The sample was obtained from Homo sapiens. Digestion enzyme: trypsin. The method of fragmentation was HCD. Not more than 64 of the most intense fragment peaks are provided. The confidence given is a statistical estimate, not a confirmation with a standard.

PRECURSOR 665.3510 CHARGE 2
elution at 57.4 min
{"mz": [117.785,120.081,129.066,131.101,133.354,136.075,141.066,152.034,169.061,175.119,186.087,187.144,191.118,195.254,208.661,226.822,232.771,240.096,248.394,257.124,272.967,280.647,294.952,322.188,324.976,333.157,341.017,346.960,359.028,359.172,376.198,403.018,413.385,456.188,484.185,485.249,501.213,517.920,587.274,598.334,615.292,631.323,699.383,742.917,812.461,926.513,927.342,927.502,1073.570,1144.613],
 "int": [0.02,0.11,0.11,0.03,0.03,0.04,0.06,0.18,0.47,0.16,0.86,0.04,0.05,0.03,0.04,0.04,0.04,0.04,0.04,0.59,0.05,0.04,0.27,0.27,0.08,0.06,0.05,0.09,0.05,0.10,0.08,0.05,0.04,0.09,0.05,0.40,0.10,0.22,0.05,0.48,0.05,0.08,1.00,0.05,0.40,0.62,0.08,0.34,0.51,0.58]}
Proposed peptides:
* GQAFNLTLYFR (prob. 99%)
Chemical formula: C63H92N16O16; Error: -0.2 ppm; Taxon: Homo sapiens; Residues whose order the peaks leave open: G1-Q2
Ions assigned: 699.383 y5, 186.087 b2, 926.513 y7, 257.124 b3, 1144.613 y9, 1073.570 y8, 598.334 y4, 169.061 b2-NH3, 485.249 y3, 812.461 y6, 322.188 y2, 175.119 y1, 120.081 F immonium, 501.213 b5-NH3, 631.323 b6, 333.157 int(AFN), 240.096 b3-NH3, 136.075 Y immonium